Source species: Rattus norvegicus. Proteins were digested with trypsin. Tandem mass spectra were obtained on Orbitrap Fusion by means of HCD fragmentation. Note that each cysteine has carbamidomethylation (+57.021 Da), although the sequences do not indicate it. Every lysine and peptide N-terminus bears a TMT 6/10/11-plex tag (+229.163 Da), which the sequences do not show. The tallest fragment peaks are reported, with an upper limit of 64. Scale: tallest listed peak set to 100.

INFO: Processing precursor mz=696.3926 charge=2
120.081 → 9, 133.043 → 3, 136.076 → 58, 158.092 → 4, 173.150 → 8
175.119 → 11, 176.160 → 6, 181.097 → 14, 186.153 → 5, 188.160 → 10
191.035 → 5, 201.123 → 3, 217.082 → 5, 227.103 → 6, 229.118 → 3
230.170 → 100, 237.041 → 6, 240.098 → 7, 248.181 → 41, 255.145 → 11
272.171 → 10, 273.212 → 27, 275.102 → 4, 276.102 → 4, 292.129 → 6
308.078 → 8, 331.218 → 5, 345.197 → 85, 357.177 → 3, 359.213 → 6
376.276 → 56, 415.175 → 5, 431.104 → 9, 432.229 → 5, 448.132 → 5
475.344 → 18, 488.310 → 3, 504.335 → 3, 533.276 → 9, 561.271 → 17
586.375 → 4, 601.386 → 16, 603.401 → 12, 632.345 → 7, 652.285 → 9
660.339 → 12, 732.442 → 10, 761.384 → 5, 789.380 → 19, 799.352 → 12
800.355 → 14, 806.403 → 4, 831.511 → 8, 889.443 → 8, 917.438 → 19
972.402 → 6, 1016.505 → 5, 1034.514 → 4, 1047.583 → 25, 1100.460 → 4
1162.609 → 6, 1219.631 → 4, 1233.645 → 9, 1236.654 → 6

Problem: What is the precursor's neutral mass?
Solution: Result 1390.771 Da; calc: (m/z − 1.00728) × 2.

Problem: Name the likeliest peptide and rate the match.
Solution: SEDVEQVK
P(correct): 98%

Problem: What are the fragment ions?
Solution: 230.17: intact tag; 376.28: y1; 917.44: b6; 789.38: b5; 475.34: y2; 561.27: b3; 660.34: b4; 603.40: y3; 732.44: y4; 533.28: a3; 889.44: a6; 831.51: y5; 632.35: a4; 1016.51: b7; 761.38: a5; 586.38: y3-NH3; 357.18: int. VEQ

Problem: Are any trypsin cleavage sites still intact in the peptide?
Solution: No missed sites.